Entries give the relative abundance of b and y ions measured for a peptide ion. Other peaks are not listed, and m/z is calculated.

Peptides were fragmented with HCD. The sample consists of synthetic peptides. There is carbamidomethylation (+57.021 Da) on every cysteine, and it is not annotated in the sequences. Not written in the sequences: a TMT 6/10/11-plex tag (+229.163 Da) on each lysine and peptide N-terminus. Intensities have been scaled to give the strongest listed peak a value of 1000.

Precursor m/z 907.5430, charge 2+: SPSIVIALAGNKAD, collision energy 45
mz 317.202 abund 1000 "b1"
mz 414.255 abund 20 "b2"
mz 501.287 abund 650 "b3"
mz 562.340 abund 150 "y3"
mz 614.371 abund 790 "b4"
mz 676.383 abund 70 "y4"
mz 713.440 abund 700 "b5"
mz 733.404 abund 250 "y5"
mz 804.441 abund 220 "y6"
mz 826.524 abund 310 "b6"
mz 897.561 abund 280 "b7"
mz 917.525 abund 90 "y7"
mz 988.562 abund 90 "y8"
mz 1010.645 abund 30 "b8"
mz 1101.646 abund 50 "y9"

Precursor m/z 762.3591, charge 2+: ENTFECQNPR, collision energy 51
mz 175.119 abund 847 "y1"
mz 272.172 abund 694 "y2"
mz 359.213 abund 765 "b1"
mz 386.215 abund 82 "y3"
mz 473.256 abund 824 "b2"
mz 514.273 abund 82 "y4"
mz 574.303 abund 1000 "b3"
mz 674.304 abund 141 "y5"
mz 721.372 abund 412 "b4"
mz 803.346 abund 35 "y6"
mz 850.414 abund 282 "b5"
mz 950.415 abund 47 "y7"
mz 1010.445 abund 24 "b6"
mz 1051.463 abund 24 "y8"

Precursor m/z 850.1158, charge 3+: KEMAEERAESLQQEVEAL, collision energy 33
mz 132.102 abund 353 "y1"
mz 203.139 abund 294 "y2"
mz 332.182 abund 29 "y3"
mz 358.739 abund 88 "b2++"
mz 424.259 abund 59 "b3++"
mz 459.778 abund 29 "b4++"
mz 524.299 abund 59 "b5++"
mz 587.428 abund 59 "b1"
mz 588.820 abund 29 "b6++"
mz 666.871 abund 59 "b7++"
mz 716.471 abund 29 "b2"
mz 766.911 abund 118 "b9++"
mz 810.427 abund 118 "b10++"
mz 866.969 abund 176 "b11++"
mz 930.998 abund 529 "b12++"
mz 995.027 abund 323 "b13++"
mz 1047.591 abund 29 "b5"
mz 1059.549 abund 1000 "b14++"
mz 1109.083 abund 206 "b15++"
mz 1173.604 abund 265 "b16++"
mz 1209.123 abund 29 "b17++"

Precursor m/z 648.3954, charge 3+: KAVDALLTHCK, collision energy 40
mz 294.218 abund 40 "b1++"
mz 329.736 abund 70 "b2++"
mz 337.186 abund 190 "y3++"
mz 376.276 abund 270 "y1"
mz 379.270 abund 60 "b3++"
mz 387.710 abund 50 "y4++"
mz 436.784 abund 1000 "b4++"
mz 444.252 abund 20 "y5++"
mz 472.302 abund 550 "b5++"
mz 528.845 abund 370 "b6++"
mz 536.306 abund 580 "y2"
mz 585.387 abund 120 "b7++"
mz 587.428 abund 60 "b1"
mz 635.910 abund 50 "b8++"
mz 658.465 abund 40 "b2"
mz 673.365 abund 220 "y3"
mz 704.440 abund 10 "b9++"
mz 757.534 abund 20 "b3"
mz 774.413 abund 180 "y4"
mz 784.455 abund 10 "b10++"
mz 872.561 abund 190 "b4"
mz 887.497 abund 60 "y5"
mz 943.598 abund 100 "b5"
mz 1056.682 abund 70 "b6"
mz 1071.618 abund 30 "y7"
mz 1169.766 abund 30 "b7"
mz 1270.813 abund 10 "b8"

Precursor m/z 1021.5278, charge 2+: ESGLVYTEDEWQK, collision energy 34
mz 359.213 abund 550 "b1"
mz 376.276 abund 830 "y1"
mz 446.245 abund 210 "b2"
mz 503.266 abund 320 "b3"
mz 504.334 abund 320 "y2"
mz 616.350 abund 920 "b4"
mz 690.414 abund 450 "y3"
mz 715.419 abund 1000 "b5"
mz 819.456 abund 620 "y4"
mz 878.482 abund 390 "b6"
mz 934.483 abund 210 "y5"
mz 979.530 abund 190 "b7"
mz 1063.526 abund 160 "y6"
mz 1108.572 abund 160 "b8"
mz 1164.573 abund 330 "y7"
mz 1223.599 abund 520 "b9"
mz 1327.637 abund 520 "y8"
mz 1352.642 abund 230 "b10"
mz 1426.705 abund 220 "y9"
mz 1538.721 abund 130 "b11"
mz 1596.811 abund 70 "y11"
mz 1683.843 abund 140 "y12"